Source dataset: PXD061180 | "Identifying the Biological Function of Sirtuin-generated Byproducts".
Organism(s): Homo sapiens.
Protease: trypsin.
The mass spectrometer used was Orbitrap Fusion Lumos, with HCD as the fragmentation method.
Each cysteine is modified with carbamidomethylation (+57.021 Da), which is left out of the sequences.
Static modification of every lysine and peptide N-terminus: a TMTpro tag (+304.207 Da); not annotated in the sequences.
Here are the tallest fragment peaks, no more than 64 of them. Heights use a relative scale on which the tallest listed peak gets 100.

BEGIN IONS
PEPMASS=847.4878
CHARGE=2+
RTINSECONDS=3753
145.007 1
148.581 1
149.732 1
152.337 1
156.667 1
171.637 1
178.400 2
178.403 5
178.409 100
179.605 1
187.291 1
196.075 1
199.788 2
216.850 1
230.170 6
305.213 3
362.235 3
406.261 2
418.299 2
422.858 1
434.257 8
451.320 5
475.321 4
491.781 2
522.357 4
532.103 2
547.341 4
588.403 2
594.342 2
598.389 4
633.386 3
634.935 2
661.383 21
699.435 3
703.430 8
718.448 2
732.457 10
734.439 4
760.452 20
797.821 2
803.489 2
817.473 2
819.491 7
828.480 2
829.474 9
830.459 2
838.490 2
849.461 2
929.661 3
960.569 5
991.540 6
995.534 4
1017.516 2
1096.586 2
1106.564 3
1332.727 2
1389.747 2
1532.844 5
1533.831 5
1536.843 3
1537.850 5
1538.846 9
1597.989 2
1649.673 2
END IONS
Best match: GLIDYETFK (fairly confident)
Molecular formula: C67[13C]14H126N12[15N]4O22; Theoretical neutral mass: 1692.9584 Da; Mass error: +1.6 ppm; Explained intensity: 15%; Cleavages seen: 8 of 8; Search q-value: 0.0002; Taxon: Homo sapiens; Precursor neutral mass: 1692.961 Da; Order not fixed by the main ion series: none
Identified fragments:
| m/z | ion |
|---|---|
| 451.320 | y1 |
| 598.389 | y2 |
| 699.435 | y3 |
| 828.480 | y4 |
| 991.540 | y5 |
| 1106.564 | y6 |
| 1332.727 | y8 |
| 362.235 | b1 |
| 475.321 | b2 |
| 588.403 | b3 |
| 703.430 | b4 |
| 995.534 | b6 |
| 1096.586 | b7 |
| 838.490 | precursor-H2O^2 |
| 305.213 | tag ion |